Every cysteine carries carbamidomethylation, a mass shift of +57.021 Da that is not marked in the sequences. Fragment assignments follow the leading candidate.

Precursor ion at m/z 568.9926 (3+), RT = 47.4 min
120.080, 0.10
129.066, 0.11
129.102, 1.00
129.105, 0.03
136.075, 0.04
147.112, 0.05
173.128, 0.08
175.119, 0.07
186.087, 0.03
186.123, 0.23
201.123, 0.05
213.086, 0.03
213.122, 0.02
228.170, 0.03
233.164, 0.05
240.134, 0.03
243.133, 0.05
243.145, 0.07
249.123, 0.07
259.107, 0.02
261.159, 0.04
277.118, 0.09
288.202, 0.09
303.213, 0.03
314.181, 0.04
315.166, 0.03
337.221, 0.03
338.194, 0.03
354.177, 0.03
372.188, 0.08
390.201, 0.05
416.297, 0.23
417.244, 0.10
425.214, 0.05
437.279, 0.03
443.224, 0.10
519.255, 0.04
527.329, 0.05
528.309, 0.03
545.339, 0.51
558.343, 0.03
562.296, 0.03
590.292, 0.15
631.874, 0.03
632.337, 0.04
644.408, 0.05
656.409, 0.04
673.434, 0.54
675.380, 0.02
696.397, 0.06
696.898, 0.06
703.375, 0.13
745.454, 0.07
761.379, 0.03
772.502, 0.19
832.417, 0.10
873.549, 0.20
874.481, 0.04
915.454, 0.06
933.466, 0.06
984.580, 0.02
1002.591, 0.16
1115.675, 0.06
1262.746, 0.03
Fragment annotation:
- y1 +K, 147.112
- y2 +R, 303.213
- y3 +L, 416.297
- y4 +E, 545.339
- y5 +K, 673.434
- y5^2+, 337.221
- y6 +V, 772.502
- y7 +T, 873.549
- y7^2+, 437.279
- y8 +E, 1002.591
- y9 +L, 1115.675
- y9^2+, 558.343
- y10 +F, 1262.746
- y10^2+, 631.874
- y11^2+ +E, 696.397
- b2 +AG, 129.066
- b3 +G, 186.087
- b4 +K, 314.181
- b5 +E, 443.224
- b6 +F, 590.292
- b7 +L, 703.375
- b8 +E, 832.417
- b9 +T, 933.466
- y1-H2O, 129.102
- y4-H2O, 527.329
- y4-NH3, 528.309
- y5-NH3, 656.409
- y8-H2O, 984.580
- b5-H2O, 425.214
- b9-H2O, 915.454
- a6, 562.296
- a7, 675.380
- int TV-CO, 173.128
- int GK, 186.123
- int TV, 201.123
- int VK, 228.170
- int FL-CO, 233.164
- int LE, 243.133
- int GGK, 243.145
- int EF-CO, 249.123
- int EF-H2O, 259.107
- int FL, 261.159
- int EF, 277.118
- int GKE, 315.166
- int GGKE, 372.188
- int EFL, 390.201
- immonium F, 120.080
- y11^2+ 13C, 696.898
Candidate: AGGKEFLETVKELRK - very high
PTMs: none
Calculated monoisotopic mass: 1703.9570 Da
Backbone bonds with an ion: 13 of 14
From protein: Core histone macro-H2A.2 (MACROH2A2, Q9P0M6)
Position in protein: 236-250
Species: Homo sapiens
Stretches of unproven order: A1-G2

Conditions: Biological source: Homo sapiens. Protease used: trypsin. Fragmentation mode: HCD.